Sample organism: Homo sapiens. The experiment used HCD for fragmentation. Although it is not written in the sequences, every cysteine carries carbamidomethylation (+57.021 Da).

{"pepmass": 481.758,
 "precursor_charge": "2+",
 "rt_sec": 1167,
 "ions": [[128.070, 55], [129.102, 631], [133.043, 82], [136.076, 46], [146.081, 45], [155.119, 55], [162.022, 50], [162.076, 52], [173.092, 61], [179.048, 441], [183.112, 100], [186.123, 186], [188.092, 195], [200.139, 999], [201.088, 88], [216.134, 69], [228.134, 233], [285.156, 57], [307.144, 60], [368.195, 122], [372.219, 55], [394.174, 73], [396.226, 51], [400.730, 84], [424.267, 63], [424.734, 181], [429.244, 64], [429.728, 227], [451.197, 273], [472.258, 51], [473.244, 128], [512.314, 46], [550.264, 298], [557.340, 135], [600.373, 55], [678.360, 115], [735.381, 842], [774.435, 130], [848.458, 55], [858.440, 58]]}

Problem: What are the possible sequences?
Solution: {"NLGKVGSKC": "99%"}

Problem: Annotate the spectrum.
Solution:
  133.043 immonium C(cam)
  179.048 y1
  186.123 internal GK
  200.139 a2
  216.134 internal SK
  228.134 b2
  285.156 b3
  307.144 y2
  368.195 y7++
  394.174 y3
  396.226 b4-NH3
  424.734 y8++
  451.197 y4
  473.244 precursor-NH3++
  512.314 b5
  550.264 y5
  678.360 y6
  735.381 y7
  848.458 y8

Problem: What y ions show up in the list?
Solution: y1, y2, y3, y4, y5, y6, y7 and y8.